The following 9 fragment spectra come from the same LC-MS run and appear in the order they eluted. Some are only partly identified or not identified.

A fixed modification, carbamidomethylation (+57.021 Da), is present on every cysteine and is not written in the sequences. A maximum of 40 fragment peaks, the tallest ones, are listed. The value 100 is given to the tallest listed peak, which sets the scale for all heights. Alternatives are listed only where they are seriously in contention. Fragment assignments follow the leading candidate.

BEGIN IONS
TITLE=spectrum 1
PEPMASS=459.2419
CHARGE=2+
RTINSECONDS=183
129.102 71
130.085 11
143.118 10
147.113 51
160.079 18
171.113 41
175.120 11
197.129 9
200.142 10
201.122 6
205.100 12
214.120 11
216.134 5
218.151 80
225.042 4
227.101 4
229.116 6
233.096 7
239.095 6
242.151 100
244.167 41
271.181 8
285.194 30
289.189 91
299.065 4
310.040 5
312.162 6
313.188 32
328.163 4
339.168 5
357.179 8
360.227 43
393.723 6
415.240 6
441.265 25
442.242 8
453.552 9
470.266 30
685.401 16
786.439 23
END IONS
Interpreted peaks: 147.113: y1 +K, 244.167: y2 +P, 470.266: y4 +PE, 786.439: y7 +TSK, 393.723: y7^2+, 233.096: b2 +MT, 129.102: y1-18, 130.085: y1-17, 205.100: a2, 313.188: internal SKP
Proposed sequence: MTSKPEPK (moderate)

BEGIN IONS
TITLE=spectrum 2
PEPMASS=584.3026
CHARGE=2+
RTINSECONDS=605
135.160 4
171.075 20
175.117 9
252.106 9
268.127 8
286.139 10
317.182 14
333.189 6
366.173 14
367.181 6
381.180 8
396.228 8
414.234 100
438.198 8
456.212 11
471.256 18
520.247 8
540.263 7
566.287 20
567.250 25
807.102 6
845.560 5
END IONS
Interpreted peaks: none
Proposed sequence: unidentified

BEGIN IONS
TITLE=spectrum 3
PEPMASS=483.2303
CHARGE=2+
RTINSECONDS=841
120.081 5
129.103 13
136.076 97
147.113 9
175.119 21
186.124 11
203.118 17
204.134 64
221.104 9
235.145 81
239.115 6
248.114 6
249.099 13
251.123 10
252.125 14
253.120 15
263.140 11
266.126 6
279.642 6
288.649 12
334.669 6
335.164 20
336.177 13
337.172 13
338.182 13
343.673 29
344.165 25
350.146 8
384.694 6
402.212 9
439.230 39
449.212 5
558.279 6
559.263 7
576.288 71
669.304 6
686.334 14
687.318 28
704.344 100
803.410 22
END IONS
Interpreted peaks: 147.113: y1 +K, 204.134: y2 +G, 338.182: b3 +TVH, 439.230: b4 +T, 129.103: y1-18, 186.124: y2-18, 136.076: imm Y
Proposed sequence: TVHTYCGK (low)

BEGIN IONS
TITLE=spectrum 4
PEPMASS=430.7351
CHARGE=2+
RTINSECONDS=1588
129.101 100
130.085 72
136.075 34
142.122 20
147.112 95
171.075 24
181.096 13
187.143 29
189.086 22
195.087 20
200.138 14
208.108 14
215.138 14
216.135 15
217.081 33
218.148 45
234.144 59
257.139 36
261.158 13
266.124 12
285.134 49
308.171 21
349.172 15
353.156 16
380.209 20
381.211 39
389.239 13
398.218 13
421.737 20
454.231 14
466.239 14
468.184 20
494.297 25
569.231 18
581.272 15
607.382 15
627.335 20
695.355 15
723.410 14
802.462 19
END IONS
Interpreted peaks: none
Proposed sequence: unassigned

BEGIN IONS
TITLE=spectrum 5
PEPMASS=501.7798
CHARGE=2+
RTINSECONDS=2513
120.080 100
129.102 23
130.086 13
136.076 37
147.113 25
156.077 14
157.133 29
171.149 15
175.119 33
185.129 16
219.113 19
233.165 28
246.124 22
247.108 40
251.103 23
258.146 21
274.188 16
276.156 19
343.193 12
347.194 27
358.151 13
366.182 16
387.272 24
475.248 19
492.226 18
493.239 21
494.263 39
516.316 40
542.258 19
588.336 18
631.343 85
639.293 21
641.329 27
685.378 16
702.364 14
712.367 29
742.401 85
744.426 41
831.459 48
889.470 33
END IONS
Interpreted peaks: 175.119: y1 +R, 475.248: y3 +WN, 588.336: y4 +I, 685.378: y5 +P, 343.193: y5^2+, 742.401: y6 +G, 889.470: y7 +F, 233.165: a2, 120.080: imm F
Proposed sequence: IFGPIWNR (high)
Mods: none
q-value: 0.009

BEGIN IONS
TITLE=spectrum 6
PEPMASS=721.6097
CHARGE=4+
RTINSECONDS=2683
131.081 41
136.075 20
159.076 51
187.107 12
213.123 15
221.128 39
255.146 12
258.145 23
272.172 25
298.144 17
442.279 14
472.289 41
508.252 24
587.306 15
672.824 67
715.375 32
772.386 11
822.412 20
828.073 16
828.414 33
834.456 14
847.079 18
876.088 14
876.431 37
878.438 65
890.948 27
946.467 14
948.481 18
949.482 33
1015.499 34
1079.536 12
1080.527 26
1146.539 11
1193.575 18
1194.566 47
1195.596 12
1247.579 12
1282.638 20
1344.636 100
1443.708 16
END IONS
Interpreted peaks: none
Proposed sequence: unknown

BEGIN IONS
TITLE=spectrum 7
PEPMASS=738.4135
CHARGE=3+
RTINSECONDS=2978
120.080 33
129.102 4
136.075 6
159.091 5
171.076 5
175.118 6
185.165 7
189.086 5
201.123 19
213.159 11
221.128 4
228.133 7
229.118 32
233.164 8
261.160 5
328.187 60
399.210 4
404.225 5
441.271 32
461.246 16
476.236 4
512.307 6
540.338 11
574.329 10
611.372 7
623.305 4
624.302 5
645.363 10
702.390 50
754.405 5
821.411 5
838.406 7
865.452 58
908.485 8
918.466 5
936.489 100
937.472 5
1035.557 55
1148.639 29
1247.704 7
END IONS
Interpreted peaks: 175.118: y1 +R, 821.411: y7, 908.485: y16^2+, 228.133: b2 +LN, 404.225: y3-17, 1247.704: b12-17, 120.080: imm F
Proposed sequence: LNVAPVSDIIEIKSPDTFVR (very low)
Likely also present: DIVLVAYGALGTQR, 2+, precursor 738.41. Ions: 229.118: b2, 328.187: b3, 441.271: b4, 461.246: y4, 540.338: b5, 574.329: y5, 645.363: y6, 702.390: y7, 865.452: y8, 936.489: y9, 1035.557: y10, 1148.639: y11

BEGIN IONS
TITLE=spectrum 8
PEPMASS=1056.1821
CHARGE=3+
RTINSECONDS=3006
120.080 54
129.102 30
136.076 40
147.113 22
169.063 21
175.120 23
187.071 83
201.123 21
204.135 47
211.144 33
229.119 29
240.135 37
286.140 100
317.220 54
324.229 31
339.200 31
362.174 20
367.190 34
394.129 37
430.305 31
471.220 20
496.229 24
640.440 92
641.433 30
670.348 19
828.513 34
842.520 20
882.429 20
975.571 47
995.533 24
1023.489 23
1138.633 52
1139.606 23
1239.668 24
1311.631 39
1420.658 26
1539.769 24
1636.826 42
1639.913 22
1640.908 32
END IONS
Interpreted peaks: none
Proposed sequence: unidentified

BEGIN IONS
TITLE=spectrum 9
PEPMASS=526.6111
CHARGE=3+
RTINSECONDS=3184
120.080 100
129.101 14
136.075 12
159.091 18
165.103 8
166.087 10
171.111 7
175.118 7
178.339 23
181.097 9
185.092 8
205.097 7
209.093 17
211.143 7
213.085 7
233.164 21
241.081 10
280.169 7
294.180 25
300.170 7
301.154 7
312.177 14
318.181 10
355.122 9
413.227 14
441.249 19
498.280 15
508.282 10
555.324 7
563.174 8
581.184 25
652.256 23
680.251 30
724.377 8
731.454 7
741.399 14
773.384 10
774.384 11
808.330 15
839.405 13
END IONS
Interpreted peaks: none
Proposed sequence: unassigned

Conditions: Organism of origin: Mus musculus. The study asks how amino acids regulate ammonia removal and shows that SIRT4 removes lysine carbamylation from ornithine transcarbamylase (OTC K307) to inactivate it. These two runs are carbamyl-lysine-enriched peptide analyses of mouse liver, used to screen for carbamylated proteins. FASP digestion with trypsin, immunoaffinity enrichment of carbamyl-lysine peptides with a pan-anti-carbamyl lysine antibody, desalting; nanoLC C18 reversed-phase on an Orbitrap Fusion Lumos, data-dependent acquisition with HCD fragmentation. Recorded for this sample: material: liver; extract: carbamyl-lysine peptide immunoenrichment. The digesting enzyme was trypsin. Instrument used: Orbitrap Fusion Lumos. Fragmentation used: HCD.